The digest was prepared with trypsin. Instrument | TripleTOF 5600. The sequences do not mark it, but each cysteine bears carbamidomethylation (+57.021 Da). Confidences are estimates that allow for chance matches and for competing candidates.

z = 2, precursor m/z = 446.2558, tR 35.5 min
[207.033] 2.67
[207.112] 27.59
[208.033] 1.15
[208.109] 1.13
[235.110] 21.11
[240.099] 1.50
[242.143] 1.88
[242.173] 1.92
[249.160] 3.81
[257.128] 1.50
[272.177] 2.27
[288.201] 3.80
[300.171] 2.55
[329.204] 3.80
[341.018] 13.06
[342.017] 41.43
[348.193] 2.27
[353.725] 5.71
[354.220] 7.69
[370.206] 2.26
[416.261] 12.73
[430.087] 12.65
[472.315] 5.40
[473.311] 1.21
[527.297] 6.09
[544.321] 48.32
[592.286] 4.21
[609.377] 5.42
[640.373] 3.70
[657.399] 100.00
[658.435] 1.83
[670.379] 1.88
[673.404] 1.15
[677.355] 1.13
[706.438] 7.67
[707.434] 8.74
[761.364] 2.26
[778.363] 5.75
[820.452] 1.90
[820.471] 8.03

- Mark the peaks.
  288.201 → y2
416.261 → y3
544.321 → y4
657.399 → y5
329.204 → y5^2
820.471 → y6
235.110 → b2
348.193 → b3
527.297 → y4-NH3
640.373 → y5-NH3
207.112 → a2
370.206 → internal LQQ

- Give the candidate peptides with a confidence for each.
  AYLQQIR (prob. 0.99)

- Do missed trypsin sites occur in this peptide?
  None present.

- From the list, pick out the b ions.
  b2 and b3.

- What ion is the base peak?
  It is y5 at m/z 657.399: the last 5 residues (LQQIR), charge 1+.